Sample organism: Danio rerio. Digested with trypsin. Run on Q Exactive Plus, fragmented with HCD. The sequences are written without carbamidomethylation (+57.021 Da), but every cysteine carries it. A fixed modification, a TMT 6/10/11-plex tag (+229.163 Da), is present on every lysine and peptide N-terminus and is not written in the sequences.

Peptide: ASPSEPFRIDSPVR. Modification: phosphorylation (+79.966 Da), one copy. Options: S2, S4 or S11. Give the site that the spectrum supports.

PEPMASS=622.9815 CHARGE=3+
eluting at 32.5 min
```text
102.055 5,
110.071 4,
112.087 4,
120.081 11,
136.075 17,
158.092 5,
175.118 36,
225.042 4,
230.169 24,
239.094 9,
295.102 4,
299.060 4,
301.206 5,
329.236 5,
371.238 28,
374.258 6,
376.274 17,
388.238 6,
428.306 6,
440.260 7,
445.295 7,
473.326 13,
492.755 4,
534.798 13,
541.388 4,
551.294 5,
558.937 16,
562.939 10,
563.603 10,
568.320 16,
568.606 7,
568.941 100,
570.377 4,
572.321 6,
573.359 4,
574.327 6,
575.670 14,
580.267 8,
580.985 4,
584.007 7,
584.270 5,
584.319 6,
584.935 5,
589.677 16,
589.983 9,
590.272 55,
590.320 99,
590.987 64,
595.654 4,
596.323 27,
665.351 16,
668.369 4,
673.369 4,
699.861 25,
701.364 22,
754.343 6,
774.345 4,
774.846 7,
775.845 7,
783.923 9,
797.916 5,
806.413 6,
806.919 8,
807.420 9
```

Putting the modification on S11 matches b4 at 572.321, b10++ at 665.351 and b5 at 701.364; putting it on S4 does not. Judged by b2 at 388.238, b10++ at 665.351 and b5 at 701.364, the fit is to S11 and not to S2. It is on S11, making the peptide ASPSEPFRIDS(+79.97)PVR.

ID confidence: 99%
Fragment matches: 102.055 -> imm(E), 112.087 -> imm(R-NH3), 120.081 -> imm(F), 158.092 -> y1-NH3, 175.118 -> y1, 230.169 -> intact tag, 301.206 -> b1, 371.238 -> y3, 388.238 -> b2, 440.260 -> y4-H3PO4, 534.798 -> y9-H3PO4++, 551.294 -> b8++, 572.321 -> b4, 590.320 -> p-H3PO4+++, 665.351 -> b10++, 668.369 -> y6-H3PO4, 673.369 -> a5, 699.861 -> b11-H3PO4++, 701.364 -> b5, 797.916 -> b13-H3PO4++